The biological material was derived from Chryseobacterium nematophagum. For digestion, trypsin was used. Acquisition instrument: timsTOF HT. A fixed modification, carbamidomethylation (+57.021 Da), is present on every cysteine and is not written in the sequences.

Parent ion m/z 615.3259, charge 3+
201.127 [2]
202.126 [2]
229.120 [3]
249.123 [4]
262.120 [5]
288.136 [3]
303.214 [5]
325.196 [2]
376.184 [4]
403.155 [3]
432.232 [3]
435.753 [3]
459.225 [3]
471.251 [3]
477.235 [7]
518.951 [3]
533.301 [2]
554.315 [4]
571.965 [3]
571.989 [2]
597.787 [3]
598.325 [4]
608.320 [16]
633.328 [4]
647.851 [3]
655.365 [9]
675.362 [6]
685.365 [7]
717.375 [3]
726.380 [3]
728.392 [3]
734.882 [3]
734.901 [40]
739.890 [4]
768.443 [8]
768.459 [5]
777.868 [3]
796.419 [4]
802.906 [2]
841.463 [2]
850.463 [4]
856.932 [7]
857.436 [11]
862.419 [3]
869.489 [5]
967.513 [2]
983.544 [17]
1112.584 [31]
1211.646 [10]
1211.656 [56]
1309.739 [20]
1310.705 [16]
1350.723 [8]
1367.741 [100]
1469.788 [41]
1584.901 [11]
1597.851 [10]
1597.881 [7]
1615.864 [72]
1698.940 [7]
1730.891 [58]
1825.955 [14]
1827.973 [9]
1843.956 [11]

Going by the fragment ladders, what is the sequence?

Precursor neutral mass is 1842.956 Da (m/z 615.3259, charge state 3+).

We read the y series from the C-terminus, starting from water plus a proton (19.018):
y2 303.214: +284.196 = maybe K + R; order not shown
y4 554.315: +251.101 = maybe H + N; order not shown
y5 655.365: +101.050 = T
y6 768.443: +113.078 = L/I
y7 869.489: +101.046 = T
y8 983.544: +114.055 = N
y9 1112.584: +129.040 = tentatively E
y10 1211.646: +99.062 = V
y11 1310.705: +99.059 = V
y12 1367.741: +57.036 = G
y14 1615.864: +248.123 = maybe F + T; order not shown
y15 1730.891: +115.027 = D
The last y ion falls 113.07 short of MH+, which corresponds to L/I

b series (read from the N-terminus; start 1.007, a proton):
b2 229.120: +228.113 = maybe D + L/I, or E + V, or M + P; order not shown
b3 376.184: +147.064 = F
b4 477.235: +101.051 = T
b 633.328: +156.093 = maybe R, or G + V; order not shown

So far the sequence reads LDFTGVV(129.040 Da)NTLT(251.101 Da)(284.196 Da), with masses in place of the unread parts. Any L could be I.

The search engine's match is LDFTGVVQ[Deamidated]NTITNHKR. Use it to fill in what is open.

Q[Deamidated] accounts for the 129.040 gap (calc. 129.043).
NH accounts for the 251.101 gap (calc. 251.102).
KR accounts for the 284.196 gap (calc. 284.196).
Total: 1842.959 Da calculated, 1842.956 Da from the precursor.

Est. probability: 98%
Peak assignments: y12 1367.741, y14 1615.864, y15 1730.891, y13(2+) 734.901, y9 1112.584, y8 983.544, y11 1310.705, y15-NH3(2+) 857.436, y10 1211.646, y14-H2O 1597.851, y5 655.365, y6 768.443, y12-NH3 1350.723, b4 477.235, y15-H2O(2+) 856.932, y12-H2O(2+) 675.362, y7 869.489, y2 303.214, y4 554.315, b3 376.184, b6 633.328, FT internal 249.123, y13-NH3(2+) 726.380, b2 229.120, b4-H2O 459.225, a2 201.127